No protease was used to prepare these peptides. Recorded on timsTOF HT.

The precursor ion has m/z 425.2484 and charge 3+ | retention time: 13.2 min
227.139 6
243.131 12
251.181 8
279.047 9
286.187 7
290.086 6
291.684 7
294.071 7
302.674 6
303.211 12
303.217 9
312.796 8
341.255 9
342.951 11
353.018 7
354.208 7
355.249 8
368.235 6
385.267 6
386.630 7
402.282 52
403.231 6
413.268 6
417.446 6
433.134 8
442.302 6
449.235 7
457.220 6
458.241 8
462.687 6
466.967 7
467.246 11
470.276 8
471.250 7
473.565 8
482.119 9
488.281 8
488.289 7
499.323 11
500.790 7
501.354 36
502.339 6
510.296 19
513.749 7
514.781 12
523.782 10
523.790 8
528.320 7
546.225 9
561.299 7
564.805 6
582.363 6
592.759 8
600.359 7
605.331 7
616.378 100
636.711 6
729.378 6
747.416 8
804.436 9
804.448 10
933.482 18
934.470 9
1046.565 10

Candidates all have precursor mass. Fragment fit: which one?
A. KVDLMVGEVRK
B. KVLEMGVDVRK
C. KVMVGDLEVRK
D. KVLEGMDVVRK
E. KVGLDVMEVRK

Answer: D (KVLEGMDVVRK). Ion types: b and y; matched: 4 for A, 9 for B, 4 for C, 12 for D and 4 for E.

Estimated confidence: 0.99
Peak annotations: 303.21 [y2]; 402.28 [y3]; 501.35 [y4]; 251.18 [y4²⁺]; 616.38 [y5]; 747.42 [y6]; 804.44 [y7]; 933.48 [y8]; 467.25 [y8²⁺]; 1046.57 [y9]; 523.79 [y9²⁺]; 341.26 [b3]; 286.19 [y2-NH3]; 458.24 [y8-H2O²⁺]; 514.78 [y9-H2O²⁺]; 564.81 [y10-NH3²⁺]; 227.14 [b4-NH3²⁺]; 510.30 [b5-NH3]; 470.28 [int(DVVR)]